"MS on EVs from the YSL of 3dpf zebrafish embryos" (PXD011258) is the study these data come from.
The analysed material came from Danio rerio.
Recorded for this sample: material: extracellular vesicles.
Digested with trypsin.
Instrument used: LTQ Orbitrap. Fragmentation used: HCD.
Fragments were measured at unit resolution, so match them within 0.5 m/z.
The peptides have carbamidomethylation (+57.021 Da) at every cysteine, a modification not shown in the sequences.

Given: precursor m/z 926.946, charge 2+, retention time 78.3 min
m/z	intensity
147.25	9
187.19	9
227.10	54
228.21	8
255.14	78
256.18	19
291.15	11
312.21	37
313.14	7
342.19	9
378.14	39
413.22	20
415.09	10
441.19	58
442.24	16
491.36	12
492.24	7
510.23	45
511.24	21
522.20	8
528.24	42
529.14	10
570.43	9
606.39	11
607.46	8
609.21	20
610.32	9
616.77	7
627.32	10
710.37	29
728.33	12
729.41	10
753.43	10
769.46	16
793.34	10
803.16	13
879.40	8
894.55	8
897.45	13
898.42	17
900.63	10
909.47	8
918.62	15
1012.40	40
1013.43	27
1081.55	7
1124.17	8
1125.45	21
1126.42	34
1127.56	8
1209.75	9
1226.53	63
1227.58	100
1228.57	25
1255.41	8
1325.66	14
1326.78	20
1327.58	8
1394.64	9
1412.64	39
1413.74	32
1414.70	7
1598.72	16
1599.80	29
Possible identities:
#1 (+26.02)-VEGESVTLDQYDISGSK, 0.85
PTMs: an acetaldehyde adduct on the N-terminus
Calculated monoisotopic mass: 1851.8738 Da
Matched intensity: 63%
Cleavages seen: 14 of 16
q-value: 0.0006
Protein match: Calcium-transporting ATPase (atp2a1, Q642Z0)
Residues: 372-388
Species: Danio rerio
Residues whose order the peaks leave open: V1-E2, G15-S16
What each peak is:
b2: 255.14
y11: 1226.53
b4: 441.19
a2: 227.10
b5-H2O: 510.23
b5: 528.24
y9: 1012.40
y13: 1412.64
y4: 378.14
b3: 312.21
y13 iso1: 1413.74
b7-H2O: 710.37
y9 iso1: 1013.43
y10: 1125.45
b6-H2O: 609.21
a4: 413.22
b4 iso1: 442.24
y7: 769.46
y15: 1598.72
y12: 1325.66
y8: 897.45
y5: 491.36
b7: 728.33
y6: 606.39
y3: 291.15
b5 iso1: 529.14
b6: 627.32
y13-H2O: 1394.64
y1: 147.25
b6-H2O iso1: 610.32
y8-H2O: 879.40